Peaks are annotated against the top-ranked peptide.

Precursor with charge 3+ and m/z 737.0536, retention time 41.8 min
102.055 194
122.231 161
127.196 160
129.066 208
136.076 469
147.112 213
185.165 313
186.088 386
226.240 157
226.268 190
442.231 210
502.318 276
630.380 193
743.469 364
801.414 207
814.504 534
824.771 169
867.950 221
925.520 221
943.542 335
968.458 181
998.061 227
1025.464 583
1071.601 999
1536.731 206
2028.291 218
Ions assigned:
  147.11 y1
  502.32 y4
  630.38 y5
  743.47 y6
  814.50 y7
  943.54 y8
  1071.60 y10
  186.09 b2
  968.46 b9
  1025.46 b10
  925.52 y8-H2O
  129.07 int AG
  442.23 int EAIQ
  102.06 Imm-E
  136.08 Imm-Y
Ranked matches: {"ANYGKDFTAGIGAEAIQELLK": "99%"}
Chemical formula: C99H157N25O32 | Monoisotopic mass: 2208.1426 Da | Intensity explained: 71% | Backbone bonds with an ion: 10 of 20 | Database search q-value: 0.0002 | Protein: DNA-directed RNA polymerase subunit beta' (rpoC, A0A4P9C8M9)

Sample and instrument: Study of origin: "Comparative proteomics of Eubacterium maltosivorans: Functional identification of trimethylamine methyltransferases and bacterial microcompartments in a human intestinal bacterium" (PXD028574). The sample under study is from Eubacterium maltosivorans. Recorded for this sample: material: cells; medium: basal medium with 2.5 g/L peptone and 2.5 g/L yeast extract; time: late exponential phase. enzyme=trypsin. Spectra from Orbitrap Exploris 480, fragmentation method HCD.